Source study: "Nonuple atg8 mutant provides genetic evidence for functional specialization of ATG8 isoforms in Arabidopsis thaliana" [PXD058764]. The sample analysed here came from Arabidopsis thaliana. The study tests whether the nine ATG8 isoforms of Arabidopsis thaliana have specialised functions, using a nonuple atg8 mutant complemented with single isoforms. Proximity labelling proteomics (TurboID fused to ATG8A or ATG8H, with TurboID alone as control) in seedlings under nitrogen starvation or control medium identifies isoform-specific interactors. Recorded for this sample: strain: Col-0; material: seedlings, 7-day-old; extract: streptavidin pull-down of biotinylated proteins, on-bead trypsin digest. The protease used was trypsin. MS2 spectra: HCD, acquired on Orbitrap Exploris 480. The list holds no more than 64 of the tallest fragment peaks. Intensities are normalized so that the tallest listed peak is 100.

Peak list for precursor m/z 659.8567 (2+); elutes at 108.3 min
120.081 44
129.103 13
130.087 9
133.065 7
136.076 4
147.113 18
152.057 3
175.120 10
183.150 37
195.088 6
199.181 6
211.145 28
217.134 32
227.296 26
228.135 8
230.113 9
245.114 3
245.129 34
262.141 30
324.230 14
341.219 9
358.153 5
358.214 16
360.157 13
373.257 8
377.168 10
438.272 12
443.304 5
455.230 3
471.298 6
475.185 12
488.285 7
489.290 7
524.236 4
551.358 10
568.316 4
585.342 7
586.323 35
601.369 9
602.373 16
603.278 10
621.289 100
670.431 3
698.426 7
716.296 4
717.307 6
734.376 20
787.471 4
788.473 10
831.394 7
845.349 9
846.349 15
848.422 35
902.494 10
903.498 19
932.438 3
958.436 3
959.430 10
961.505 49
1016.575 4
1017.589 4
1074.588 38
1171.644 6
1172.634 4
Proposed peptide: FPLLNLPFDDK
Estimated probability: 0.99
Calculated mass: 1317.6969 Da | Precursor mass error: +1.5 ppm | Matched intensity: 75% | Bonds covered: 10 of 10 | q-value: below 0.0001
Identified fragments: 120.081 = imm. F, 129.103 = y1-H2O, 130.087 = y1-NH3, 147.113 = y1, 183.150 = int(PL-CO), 211.145 = int(PL), 217.134 = a2, 228.135 = int(LN), 245.114 = y2-NH3, 245.129 = b2, 262.141 = y2, 324.230 = int(PLL), 341.219 = int(LLN), 358.214 = b3, 360.157 = int(PFD), 377.168 = y3, 438.272 = int(PLLN), 443.304 = a4, 471.298 = b4, 475.185 = int(PFDD), 524.236 = y4, 551.358 = int(PLLNL), 568.316 = b5-NH3, 585.342 = b5, 586.323 = y10(2+), 603.278 = y5-H2O, 621.289 = y5, 670.431 = a6, 698.426 = b6, 734.376 = y6, 831.394 = y7-NH3, 848.422 = y7, 961.505 = y8, 1074.588 = y9, 1171.644 = y10